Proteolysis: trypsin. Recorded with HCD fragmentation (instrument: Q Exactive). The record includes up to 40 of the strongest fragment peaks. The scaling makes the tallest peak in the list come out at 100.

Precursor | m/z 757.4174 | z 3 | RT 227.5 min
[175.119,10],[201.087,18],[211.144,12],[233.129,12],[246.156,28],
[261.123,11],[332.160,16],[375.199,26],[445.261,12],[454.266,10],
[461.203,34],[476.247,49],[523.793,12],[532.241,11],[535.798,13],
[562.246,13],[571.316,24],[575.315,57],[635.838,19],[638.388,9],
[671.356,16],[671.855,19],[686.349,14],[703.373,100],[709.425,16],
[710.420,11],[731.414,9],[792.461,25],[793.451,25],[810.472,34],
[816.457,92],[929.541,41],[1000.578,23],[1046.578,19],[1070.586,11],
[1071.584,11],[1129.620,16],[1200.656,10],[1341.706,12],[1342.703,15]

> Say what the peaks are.
175.119 y1 | 201.087 internal AE | 211.144 b2 | 233.129 internal PY-CO | 246.156 y2 | 261.123 internal PY | 332.160 internal PYA | 375.199 y3 | 461.203 internal PYAE | 476.247 y4 | 532.241 internal PYAEA | 575.315 y5 | 638.388 b6 | 686.349 y6-NH3 | 703.373 y6 | 709.425 b7 | 792.461 b8-H2O | 793.451 b8-NH3 | 810.472 b8 | 816.457 y7 | 929.541 y8 | 1000.578 y9 | 1070.586 b10 | 1071.584 b10 isotope | 1129.620 y10 | 1200.656 y11 | 1341.706 b13 | 1342.703 b13 isotope

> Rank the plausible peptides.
{"PLLNSLATPYAEALLQVTEAR": "99%"}

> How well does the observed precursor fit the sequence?
Computed m/z 757.4179, giving -0.6 ppm error.